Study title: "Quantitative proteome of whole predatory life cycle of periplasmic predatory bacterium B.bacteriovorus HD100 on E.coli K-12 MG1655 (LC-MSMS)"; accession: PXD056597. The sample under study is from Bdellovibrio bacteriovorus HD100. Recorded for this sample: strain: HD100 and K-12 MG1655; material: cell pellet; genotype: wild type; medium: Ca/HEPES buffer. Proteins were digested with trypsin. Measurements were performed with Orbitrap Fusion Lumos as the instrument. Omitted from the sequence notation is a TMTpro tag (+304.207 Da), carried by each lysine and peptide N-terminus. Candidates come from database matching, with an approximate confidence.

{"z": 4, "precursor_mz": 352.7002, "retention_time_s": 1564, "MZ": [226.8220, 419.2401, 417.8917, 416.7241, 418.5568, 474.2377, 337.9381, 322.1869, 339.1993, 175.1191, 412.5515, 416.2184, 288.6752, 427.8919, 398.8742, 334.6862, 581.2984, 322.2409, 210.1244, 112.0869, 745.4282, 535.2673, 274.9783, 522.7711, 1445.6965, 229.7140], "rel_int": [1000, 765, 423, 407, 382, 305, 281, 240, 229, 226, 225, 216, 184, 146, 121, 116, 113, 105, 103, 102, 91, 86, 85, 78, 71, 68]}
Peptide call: RDEQRPFR
Chance of being right: 0.99
Molecular formula: C54[13C]7H99N19[15N]2O17
Error: +1.0 ppm
Matched intensity: 38%
Backbone bonds with an ion: 5 of 7
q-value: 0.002
Organism: Bdellovibrio bacteriovorus
Observed mass: 1406.772 Da
Fragment ions:
175.1191: y1
322.1869: y2
419.2401: y3
210.1244: y3(2+)
416.7241: y6(2+)
474.2377: y7(2+)
288.6752: b2(2+)
112.0869: imm(R-NH3)